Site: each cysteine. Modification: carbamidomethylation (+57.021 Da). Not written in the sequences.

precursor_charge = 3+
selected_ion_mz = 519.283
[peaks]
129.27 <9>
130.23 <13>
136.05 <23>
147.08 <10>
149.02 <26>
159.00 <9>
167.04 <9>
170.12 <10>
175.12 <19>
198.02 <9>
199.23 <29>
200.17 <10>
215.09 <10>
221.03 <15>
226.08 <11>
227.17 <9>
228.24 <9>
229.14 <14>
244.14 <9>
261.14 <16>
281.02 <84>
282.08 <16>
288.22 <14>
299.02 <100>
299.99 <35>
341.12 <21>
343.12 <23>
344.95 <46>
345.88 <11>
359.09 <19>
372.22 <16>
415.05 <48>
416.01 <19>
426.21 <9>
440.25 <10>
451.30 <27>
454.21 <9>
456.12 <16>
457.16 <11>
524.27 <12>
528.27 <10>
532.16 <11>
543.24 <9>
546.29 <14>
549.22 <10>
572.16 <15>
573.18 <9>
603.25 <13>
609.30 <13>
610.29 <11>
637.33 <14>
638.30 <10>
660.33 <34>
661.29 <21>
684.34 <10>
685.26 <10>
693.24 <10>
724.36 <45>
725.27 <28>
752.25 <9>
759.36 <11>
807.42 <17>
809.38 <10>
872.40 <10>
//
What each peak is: 147.08 y1 | 229.14 b2 | 244.14 y2-NH3 | 261.14 y2 | 343.12 b3 | 456.12 b4 | 528.27 y5-H2O | 546.29 y5 | 603.25 y6 | 660.33 y7 | 684.34 b6 | 759.36 y8 | 872.40 y9
Rank 1: VENLIDLVGGGDINK
Confidence in the match: 0.90
Elemental formula: C67H114N18O24; Calculated mass: 1554.8253 Da; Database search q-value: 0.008; Source protein: Hemolysin-type calcium-binding region (Tery_1450, Q115T4); Species: Trichodesmium erythraeum; Precursor neutral mass: 1554.827 Da

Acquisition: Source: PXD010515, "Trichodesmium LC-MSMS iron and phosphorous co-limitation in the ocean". Derived from Trichodesmium erythraeum IMS101. Sample conditions: strain: IMS101. Protease: trypsin. Instrument for these spectra: Orbitrap Fusion. Low-resolution MS/MS; allow 0.5 m/z on fragment masses.